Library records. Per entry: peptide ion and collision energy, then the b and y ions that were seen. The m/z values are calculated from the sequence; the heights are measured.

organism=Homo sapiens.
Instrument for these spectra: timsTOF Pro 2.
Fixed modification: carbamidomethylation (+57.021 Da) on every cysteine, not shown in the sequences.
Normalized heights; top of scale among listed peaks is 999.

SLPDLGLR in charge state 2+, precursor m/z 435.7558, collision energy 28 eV
288.203 16 y2
298.176 18 b3
345.224 145 y3
413.203 10 b4
458.309 461 y4
526.287 11 b5
573.336 562 y5
583.309 14 b6
670.388 999 y6
783.472 13 y7

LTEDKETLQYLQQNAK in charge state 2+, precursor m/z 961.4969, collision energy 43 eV
332.193 706 y3
460.251 692 y4
587.304 685 b5
588.310 913 y5
701.394 771 y6
716.346 999 b6
817.394 892 b7
864.457 814 y7
930.478 606 b8
992.516 414 y8
1058.536 485 b9
1206.648 485 y10
1335.690 970 y11

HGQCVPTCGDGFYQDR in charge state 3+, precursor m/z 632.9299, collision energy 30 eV
242.092 293 b4++
290.146 141 y2
291.138 171 y4++
291.626 233 b5++
323.146 151 b3
340.153 236 b6++
364.672 209 y5++
390.677 237 b7++
418.204 225 y3
483.177 307 b4
559.222 14 y9++
581.268 474 y4
582.245 999 b5
585.227 195 b11++
609.746 236 y10++
658.272 238 y11++
658.761 159 b12++
679.298 98 b6
728.336 185 y5
780.346 218 b7
785.358 280 y6
900.385 58 y7
940.376 88 b8
957.406 256 y8
997.398 96 b9
1112.425 15 b10
1117.437 101 y9
1169.446 169 b11
1218.484 118 y10
1315.537 71 y11
1316.515 76 b12

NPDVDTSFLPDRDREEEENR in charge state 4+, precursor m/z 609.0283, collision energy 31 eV
327.130 653 b3
418.204 551 y3
481.220 919 y7++
547.247 698 y4
616.784 846 y9++
642.273 772 b6
722.824 999 y11++
879.408 522 b15++
961.433 318 y7
1086.510 318 b10

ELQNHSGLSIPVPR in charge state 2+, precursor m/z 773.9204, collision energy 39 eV
243.134 999 b2
272.172 899 y2
468.293 597 y4
485.235 680 b4
581.377 904 y5
622.294 863 b5
668.409 650 y6
709.326 798 b6
838.515 627 y8
879.432 408 b8
925.547 922 y9
966.464 355 b9
1062.605 556 y10
1079.548 426 b10
1176.648 461 y11
1275.669 414 b12

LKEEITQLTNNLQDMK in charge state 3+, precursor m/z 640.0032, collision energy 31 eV
278.153 322 y2
393.180 681 y3
421.735 677 b7++
478.277 512 b8++
482.232 570 y8++
500.271 557 b4
521.239 999 y4
613.356 318 b5
634.323 987 y5
642.843 400 b11++
653.327 91 y11++
699.385 788 b12++
714.403 417 b6
748.366 586 y6
842.462 355 b7
862.409 528 y7
955.546 714 b8
963.456 821 y8
1056.594 210 b9
1170.636 371 b10

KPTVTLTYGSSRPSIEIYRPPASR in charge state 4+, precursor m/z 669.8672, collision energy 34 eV
226.155 555 b2
327.203 328 b3
426.271 269 b4
430.241 254 y4
480.275 323 y8++
527.294 999 y5
527.319 376 b5
640.403 151 b6
646.354 455 b12++
693.380 400 y12++
859.460 127 b16++